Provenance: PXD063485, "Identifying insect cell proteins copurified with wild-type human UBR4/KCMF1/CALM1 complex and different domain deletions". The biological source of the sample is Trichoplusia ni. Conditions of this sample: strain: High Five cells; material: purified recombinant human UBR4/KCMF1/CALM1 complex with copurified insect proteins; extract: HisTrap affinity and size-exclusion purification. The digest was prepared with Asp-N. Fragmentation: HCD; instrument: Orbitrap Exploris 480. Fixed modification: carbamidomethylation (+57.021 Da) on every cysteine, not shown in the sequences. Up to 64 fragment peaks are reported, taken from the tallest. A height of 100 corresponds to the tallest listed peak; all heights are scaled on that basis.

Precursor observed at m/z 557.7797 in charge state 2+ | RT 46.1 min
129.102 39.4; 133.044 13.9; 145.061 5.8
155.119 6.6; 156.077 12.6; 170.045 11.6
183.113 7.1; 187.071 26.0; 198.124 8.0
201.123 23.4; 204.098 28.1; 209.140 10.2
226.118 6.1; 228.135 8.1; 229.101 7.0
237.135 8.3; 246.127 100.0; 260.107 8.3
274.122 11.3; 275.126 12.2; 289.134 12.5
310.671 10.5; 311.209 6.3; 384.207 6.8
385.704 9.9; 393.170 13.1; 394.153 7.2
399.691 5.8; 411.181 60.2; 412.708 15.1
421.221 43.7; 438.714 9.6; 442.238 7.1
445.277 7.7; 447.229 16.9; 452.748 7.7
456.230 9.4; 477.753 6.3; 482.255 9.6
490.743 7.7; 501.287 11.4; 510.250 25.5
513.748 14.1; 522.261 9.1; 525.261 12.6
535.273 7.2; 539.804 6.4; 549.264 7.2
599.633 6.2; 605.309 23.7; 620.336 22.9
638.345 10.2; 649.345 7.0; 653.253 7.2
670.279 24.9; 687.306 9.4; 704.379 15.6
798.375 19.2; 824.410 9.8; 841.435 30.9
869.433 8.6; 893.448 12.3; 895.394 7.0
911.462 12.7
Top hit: CIHVCKLNA
Reliability: 0.99
Monoisotopic mass: 1113.5423 Da | Error: +2.3 ppm | Bond coverage: 6 of 8 | Protein match: F-box-like/WD repeat-containing protein TBL1XR1 (LOC113492719, A0A7E5VCX7) | Position in protein: 321-329 | Observed mass: 1113.545 Da | Peptide ends: one end was not made by the enzyme | Residues whose order the peaks leave open: C1-I2, N8-A9
Peak annotations:
133.044 a(1)
187.071 y(2)-NH3
204.098 y(2)
209.140 internal HV-CO
228.135 internal LN
237.135 internal HV
246.127 a(2)
260.107 internal VC
274.122 b(2)
289.134 internal CK
393.170 b(3)-H2O
399.691 b(6)^2
411.181 b(3)
412.708 y(7)-NH3^2
421.221 y(7)^2
445.277 y(4)
447.229 b(7)-H2O^2
456.230 b(7)^2
482.255 a(4)
501.287 internal VCKL
510.250 b(4)
525.261 internal HVCK
549.264 prec-NH3^2
605.309 y(5)
670.279 b(5)
704.379 y(6)
798.375 b(6)
824.410 y(7)-NH3
841.435 y(7)
893.448 b(7)-H2O
911.462 b(7)